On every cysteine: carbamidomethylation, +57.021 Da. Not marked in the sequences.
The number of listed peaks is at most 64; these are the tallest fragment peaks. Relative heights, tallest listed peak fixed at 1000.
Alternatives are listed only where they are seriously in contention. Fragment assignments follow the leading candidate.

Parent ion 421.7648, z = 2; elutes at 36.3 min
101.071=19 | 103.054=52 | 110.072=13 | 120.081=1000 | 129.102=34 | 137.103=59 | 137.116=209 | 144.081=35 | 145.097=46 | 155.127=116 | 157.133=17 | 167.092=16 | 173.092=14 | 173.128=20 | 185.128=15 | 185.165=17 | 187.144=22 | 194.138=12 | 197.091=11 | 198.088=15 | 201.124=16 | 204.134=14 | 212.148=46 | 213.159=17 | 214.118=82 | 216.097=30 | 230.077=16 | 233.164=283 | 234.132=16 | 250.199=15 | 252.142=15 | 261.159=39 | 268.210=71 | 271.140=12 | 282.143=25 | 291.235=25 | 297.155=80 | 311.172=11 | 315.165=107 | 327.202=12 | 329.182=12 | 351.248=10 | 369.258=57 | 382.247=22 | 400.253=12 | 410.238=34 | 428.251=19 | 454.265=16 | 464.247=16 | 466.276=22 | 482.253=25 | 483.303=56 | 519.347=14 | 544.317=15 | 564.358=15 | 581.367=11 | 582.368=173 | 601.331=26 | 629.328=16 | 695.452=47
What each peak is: 155.127 = y1; 268.210 = y2; 369.258 = y3; 483.303 = y4; 582.368 = y5; 695.452 = y6; 261.159 = b2; 137.116 = y1-H2O; 250.199 = y2-H2O; 351.248 = y3-H2O; 466.276 = y4-NH3; 564.358 = y5-H2O; 233.164 = a2; 185.165 = internal-IV-CO; 198.088 = internal-NT-H2O; 213.159 = internal-IV; 214.118 = internal-VN; 216.097 = internal-NT; 297.155 = internal-VNT-H2O; 311.172 = internal-NTL-H2O; 315.165 = internal-VNT; 327.202 = internal-IVN; 329.182 = internal-NTL; 428.251 = internal-IVNT; 120.081 = Imm-F
Putative peptide: FIVNTLK[Label:13C(6)15N(2)]
Chance of being right: 99%
Modifications: a heavy SILAC label on K7 | Theoretical neutral mass: 841.5153 Da | Neutral mass: 841.515 Da

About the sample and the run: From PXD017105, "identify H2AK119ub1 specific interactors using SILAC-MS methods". This sample is of Homo sapiens origin. Sample conditions: strain: HEK293T; material: nuclear extract pull-down; extract: mononucleosome pull-down, in-gel digest; bait: H2AK119ub1 mononucleosome and unmodified H2A mononucleosome mixed. Protease for the digest: trypsin. Recorded with HCD fragmentation (instrument: Q Exactive).